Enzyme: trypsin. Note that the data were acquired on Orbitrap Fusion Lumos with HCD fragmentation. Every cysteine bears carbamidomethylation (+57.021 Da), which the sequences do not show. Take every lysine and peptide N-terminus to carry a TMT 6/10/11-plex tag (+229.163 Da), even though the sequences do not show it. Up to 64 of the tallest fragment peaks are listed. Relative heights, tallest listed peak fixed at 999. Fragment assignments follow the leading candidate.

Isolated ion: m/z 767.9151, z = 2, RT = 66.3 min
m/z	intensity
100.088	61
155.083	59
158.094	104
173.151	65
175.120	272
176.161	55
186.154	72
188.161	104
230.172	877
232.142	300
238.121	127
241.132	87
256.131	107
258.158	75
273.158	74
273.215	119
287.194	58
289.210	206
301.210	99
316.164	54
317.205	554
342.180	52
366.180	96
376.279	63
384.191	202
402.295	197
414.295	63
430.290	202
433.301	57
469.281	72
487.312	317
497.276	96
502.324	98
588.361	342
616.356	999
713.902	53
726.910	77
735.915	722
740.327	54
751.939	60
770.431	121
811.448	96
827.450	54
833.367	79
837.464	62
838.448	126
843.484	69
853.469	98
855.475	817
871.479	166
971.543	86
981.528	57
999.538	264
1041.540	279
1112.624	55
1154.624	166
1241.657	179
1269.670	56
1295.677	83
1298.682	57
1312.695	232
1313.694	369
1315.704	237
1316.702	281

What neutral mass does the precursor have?
Mass (neutral) 1533.816 Da, computed as (m/z − 1.00728) × 2.

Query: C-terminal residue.
Arginine, R.

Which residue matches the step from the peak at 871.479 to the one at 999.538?
Here the gap is 128.059, a match for glutamine (Q) with its residue mass of 128.059.

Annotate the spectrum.
158.094 y_1-NH3 | 175.120 y_1 | 230.172 cleaved tag | 238.121 int. PGT-H2O | 256.131 int. PGT | 258.158 y_2-CH4SO | 289.210 a_1 | 317.205 b_1 | 384.191 int. PGTQ | 402.295 a_2 | 430.290 b_2 | 487.312 b_3 | 497.276 int. PGTQL | 588.361 a_4 | 616.356 b_4 | 735.915 parent-CH4SO²⁺ | 770.431 b_6 | 843.484 a_7 | 853.469 b_7-H2O | 855.475 y_8-CH4SO | 871.479 b_7 | 971.543 a_8 | 981.528 b_8-H2O | 999.538 b_8 | 1041.540 y_10-CH4SO | 1112.624 b_9 | 1154.624 y_11-CH4SO

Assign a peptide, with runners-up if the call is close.
SIGEPGTQLTM(+15.99)R
Posterior probability: 99%
Competing matches: none

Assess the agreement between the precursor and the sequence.
The calculated m/z equals 767.9085; accordingly, the error equals +8.6 ppm.

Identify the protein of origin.
DNA-directed RNA polymerase subunit beta' (rpoC, Q250N9), residues 887 to 898.

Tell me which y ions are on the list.
y1.

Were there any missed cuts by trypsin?
No site was missed.